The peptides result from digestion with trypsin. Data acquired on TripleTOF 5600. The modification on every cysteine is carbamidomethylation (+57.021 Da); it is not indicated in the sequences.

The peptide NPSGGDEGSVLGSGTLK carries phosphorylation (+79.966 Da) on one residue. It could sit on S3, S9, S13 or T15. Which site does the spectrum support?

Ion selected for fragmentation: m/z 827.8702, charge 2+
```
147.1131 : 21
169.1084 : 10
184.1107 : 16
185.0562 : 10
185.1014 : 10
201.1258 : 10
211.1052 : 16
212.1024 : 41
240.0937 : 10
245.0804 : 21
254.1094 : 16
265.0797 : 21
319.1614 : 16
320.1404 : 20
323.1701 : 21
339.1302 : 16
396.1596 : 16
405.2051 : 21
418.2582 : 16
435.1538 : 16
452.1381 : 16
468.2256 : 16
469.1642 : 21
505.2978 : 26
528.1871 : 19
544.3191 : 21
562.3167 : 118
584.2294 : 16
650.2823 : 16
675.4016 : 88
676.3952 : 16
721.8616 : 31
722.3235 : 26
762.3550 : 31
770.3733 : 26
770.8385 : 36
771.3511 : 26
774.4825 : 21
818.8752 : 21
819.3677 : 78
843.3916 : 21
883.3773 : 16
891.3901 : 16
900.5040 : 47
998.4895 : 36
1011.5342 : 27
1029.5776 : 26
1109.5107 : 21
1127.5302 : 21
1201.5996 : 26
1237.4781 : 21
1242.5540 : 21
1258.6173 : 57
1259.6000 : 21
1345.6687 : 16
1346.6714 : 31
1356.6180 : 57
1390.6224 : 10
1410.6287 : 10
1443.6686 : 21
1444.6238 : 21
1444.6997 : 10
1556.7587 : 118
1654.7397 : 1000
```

Result: site S9, NPSGGDEGS[Phospho]VLGSGTLK. On the basis of y5 at 505.2978, y6 at 562.3167 and y7 at 675.4016, the site that fits is S9, not S13. The site that agrees with y10 at 998.4895, y11 at 1127.5302 and y14 at 1356.6180 is S9 and not S3. Compatible with y5 at 505.2978, y6 at 562.3167 and y7 at 675.4016: S9. Not compatible: T15.

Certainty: confident, 99%
Matched peaks:
| m/z | ion |
|---|---|
| 147.1131 | y1 |
| 184.1107 | a2 |
| 212.1024 | b2 |
| 339.1302 | b4-NH3 |
| 418.2582 | y4 |
| 505.2978 | y5 |
| 544.3191 | y6-H2O |
| 562.3167 | y6 |
| 650.2823 | y13^2 |
| 675.4016 | y7 |
| 721.8616 | y16-H3PO4^2 |
| 722.3235 | y15^2 |
| 770.8385 | y16^2 |
| 774.4825 | y8 |
| 818.8752 | precursor-H2O^2 |
| 819.3677 | precursor-NH3^2 |
| 900.5040 | y10-H3PO4 |
| 998.4895 | y10 |
| 1029.5776 | y11-H3PO4 |
| 1109.5107 | y11-H2O |
| 1127.5302 | y11 |
| 1201.5996 | y13-H3PO4 |
| 1237.4781 | b13 |
| 1242.5540 | y12 |
| 1258.6173 | y14-H3PO4 |
| 1345.6687 | y15-H3PO4 |
| 1356.6180 | y14 |
| 1410.6287 | b16-H3PO4 |